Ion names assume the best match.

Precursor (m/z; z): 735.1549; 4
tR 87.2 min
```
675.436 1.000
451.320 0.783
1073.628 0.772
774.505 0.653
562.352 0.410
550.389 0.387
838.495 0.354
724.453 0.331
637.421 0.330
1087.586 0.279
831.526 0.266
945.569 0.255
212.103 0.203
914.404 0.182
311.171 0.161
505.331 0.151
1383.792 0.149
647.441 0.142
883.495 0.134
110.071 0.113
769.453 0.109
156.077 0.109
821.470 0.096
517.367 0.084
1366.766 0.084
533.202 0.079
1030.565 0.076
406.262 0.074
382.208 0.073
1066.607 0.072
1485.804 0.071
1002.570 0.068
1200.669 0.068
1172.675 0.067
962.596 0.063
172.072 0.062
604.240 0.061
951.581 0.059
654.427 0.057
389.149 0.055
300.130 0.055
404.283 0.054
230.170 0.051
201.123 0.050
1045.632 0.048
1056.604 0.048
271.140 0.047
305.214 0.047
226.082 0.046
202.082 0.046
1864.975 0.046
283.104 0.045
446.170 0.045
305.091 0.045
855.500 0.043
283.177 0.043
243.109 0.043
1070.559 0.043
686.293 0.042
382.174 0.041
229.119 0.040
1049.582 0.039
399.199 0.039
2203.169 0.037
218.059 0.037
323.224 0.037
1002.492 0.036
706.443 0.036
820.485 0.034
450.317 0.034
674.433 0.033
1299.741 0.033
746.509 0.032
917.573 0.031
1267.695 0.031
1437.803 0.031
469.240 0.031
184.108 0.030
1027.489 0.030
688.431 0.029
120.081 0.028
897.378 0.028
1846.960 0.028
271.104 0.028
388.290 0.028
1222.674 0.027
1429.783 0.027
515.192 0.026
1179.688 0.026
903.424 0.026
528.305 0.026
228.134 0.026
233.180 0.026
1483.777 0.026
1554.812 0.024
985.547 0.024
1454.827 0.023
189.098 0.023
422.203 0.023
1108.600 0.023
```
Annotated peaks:
172.07 internal GN
184.11 internal PN-CO
201.12 internal LD-CO
202.08 internal NS
212.10 internal PN
218.06 internal GC(+57.02)
228.13 internal IN
229.12 internal LD
243.11 internal NQ
271.14 internal VGN
300.13 internal GNQ
305.09 internal SGC(+57.02)
305.21 intact tag
311.17 internal PNV
382.21 internal PNVA
389.15 internal C(+57.02)LD
399.20 internal VGNQ
406.26 b1
446.17 internal GC(+57.02)LD
451.32 y1
469.24 internal PNVAS
505.33 b2
550.39 y2
562.35 b3
637.42 y3
647.44 a4
675.44 b4
706.44 y4-H2O
724.45 y4
746.51 a5
774.51 b5
820.49 y5-H2O
821.47 y5-NH3
831.53 b6
838.50 y5
917.57 a7
945.57 b7
951.58 y6
1045.63 a8
1049.58 y7-NH3
1056.60 b8-NH3
1066.61 y7
1073.63 b8
1179.69 y8
1267.70 b10-NH3
1366.77 b11-NH3
1383.79 b11
1437.80 b12-NH3
1454.83 b12
1483.78 y11
1554.81 y12
1846.96 y15-H2O
1864.98 y15
Peptide call: (+304.21)-TVGIVGNQPNVASGC(+57.02)LDINSSVK(+304.21)
Assignment confidence: 99%
Runners-up: none close
Modified residues: a TMTpro tag on the N-terminus, carbamidomethylation on C15 and a TMTpro tag on K23 | Calculated mass: 2936.5887 Da | Precursor mass error: +0.6 ppm | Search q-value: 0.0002 | Source protein: Propionyl-CoA carboxylase beta chain, mitochondrial (Pccb, P07633) | Species: Rattus norvegicus | Observed mass: 2936.590 Da

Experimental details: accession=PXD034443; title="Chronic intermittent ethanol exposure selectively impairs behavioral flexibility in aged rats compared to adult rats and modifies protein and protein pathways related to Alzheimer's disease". This one is from Rattus norvegicus. Recorded for this sample: material: hippocampus; time: young adult (8 weeks old at start); tmt mix: ethanol gavage and water gavage rats; fraction: 7. Protein digestion was performed with trypsin. The instrument in this experiment was Q Exactive HF.